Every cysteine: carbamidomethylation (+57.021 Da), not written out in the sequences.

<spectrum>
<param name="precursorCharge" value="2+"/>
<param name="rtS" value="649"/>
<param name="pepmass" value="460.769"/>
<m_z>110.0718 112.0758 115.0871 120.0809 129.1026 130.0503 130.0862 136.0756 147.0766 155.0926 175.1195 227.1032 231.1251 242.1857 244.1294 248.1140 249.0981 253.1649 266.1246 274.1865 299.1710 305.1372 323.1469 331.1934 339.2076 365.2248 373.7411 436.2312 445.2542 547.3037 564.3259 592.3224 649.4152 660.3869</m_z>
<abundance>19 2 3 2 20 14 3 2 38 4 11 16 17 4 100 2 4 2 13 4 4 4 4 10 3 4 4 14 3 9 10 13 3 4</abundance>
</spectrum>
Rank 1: KDLKNFR (95%)
Elemental formula: C41H69N13O11
Explained intensity: 47%
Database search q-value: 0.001
From protein: Spastin (SPAST, Q9UBP0)
Protein positions: 312-318
Organism: Homo sapiens
Neutral mass: 919.523 Da
Residues the ladder does not order: K1-D2, N5-F6
Peak labels:
120.0809,imm(F)
175.1195,y1
227.1032,b2-NH3
242.1857,internal LK
244.1294,b2
339.2076,y5++
436.2312,y3
547.3037,y4-NH3
564.3259,y4
660.3869,y5-NH3

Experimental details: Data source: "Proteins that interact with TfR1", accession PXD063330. Organism: Homo sapiens. Recorded for this sample: material: cell lysate immunoprecipitate; genotype: stable Flag-TfR1 expression; treatment: anti-Flag pull-down (bait Flag-TfR1); extract: anti-Flag immunoprecipitation, gel-excised tryptic digest. Digest: trypsin. MS2 spectra: HCD, acquired on Q Exactive.